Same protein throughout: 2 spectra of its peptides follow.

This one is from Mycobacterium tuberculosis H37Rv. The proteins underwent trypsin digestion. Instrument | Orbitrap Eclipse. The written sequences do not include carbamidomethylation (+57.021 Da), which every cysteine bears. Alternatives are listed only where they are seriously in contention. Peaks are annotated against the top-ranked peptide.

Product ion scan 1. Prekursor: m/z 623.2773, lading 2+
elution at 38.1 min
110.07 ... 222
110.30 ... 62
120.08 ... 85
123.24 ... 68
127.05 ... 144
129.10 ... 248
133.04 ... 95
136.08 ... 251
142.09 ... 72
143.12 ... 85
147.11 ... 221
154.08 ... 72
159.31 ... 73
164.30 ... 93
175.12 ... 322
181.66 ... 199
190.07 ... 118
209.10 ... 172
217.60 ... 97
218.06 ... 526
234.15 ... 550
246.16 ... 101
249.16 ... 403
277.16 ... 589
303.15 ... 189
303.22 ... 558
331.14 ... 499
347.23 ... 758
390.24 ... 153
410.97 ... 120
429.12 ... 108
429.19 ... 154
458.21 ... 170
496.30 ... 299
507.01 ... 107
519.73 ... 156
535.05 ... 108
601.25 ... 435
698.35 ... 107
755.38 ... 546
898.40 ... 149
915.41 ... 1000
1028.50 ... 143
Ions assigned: 175.12: y1 +R; 246.16: y2 +A; 496.30: y4 +LH; 698.35: y6 +SD; 755.38: y7 +G; 915.41: y8 +C; 458.21: y8++; 1028.50: y9 +I; 218.06: b2 +CG; 331.14: b3 +I; 898.40: y8-NH3; 133.04: a1; 190.07: a2; 303.15: a3; 209.10: internal HA; 110.07: H immonium
Proposed peptides: {"CGICGSDLHAR": 0.99}

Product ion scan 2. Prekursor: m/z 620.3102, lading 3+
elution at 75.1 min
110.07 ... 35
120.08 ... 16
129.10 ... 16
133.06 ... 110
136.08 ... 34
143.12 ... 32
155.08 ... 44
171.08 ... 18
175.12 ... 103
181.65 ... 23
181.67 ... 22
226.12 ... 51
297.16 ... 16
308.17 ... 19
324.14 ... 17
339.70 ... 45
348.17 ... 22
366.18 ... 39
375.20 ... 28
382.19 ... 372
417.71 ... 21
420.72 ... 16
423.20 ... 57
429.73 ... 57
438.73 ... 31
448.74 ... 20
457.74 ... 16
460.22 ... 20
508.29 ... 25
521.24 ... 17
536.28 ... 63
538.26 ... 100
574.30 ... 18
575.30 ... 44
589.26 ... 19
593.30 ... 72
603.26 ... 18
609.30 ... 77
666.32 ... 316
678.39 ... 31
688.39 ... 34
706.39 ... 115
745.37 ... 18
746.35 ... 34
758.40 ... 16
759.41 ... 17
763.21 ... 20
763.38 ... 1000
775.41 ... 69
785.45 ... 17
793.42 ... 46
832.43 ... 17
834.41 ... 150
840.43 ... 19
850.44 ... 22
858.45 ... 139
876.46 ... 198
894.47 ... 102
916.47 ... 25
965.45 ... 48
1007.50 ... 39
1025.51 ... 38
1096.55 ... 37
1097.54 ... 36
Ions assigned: 175.12: y1 +R; 375.20: y3 +AE; 538.26: y4 +Y; 609.30: y5 +A; 666.32: y6 +G; 763.38: y7 +P; 382.19: y7++; 834.41: y8 +A; 417.71: y8++; 965.45: y9 +M; 366.18: b3 +EVH; 423.20: b4 +G; 536.28: b5 +I; 593.30: b6 +G; 297.16: b6++; 706.39: b7 +L; 793.42: b8 +S; 894.47: b9 +T; 1025.51: b10 +M; 1096.55: b11 +A; 521.24: y4-NH3; 745.37: y7-H2O; 746.35: y7-NH3; 348.17: b3-H2O; 575.30: b6-H2O; 688.39: b7-H2O; 775.41: b8-H2O; 876.46: b9-H2O; 438.73: b9-H2O++; 1007.50: b10-H2O; 508.29: a5; 678.39: a7; 155.08: internal PG; 226.12: internal APG; 308.17: internal HGI; 460.22: internal PGAYA; 589.26: internal PGAYAE; 110.07: H immonium; 136.08: Y immonium
Proposed peptides: {"EVHGIGLSTMAPGAYAER": 0.99}

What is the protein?
Possible dehydrogenase (Rv3726, O69693).

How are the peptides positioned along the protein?
CGICGSDLHAR (33-43), EVHGIGLSTMAPGAYAER (107-124).

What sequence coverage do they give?
Coverage by residue: 29 of 397 (7%).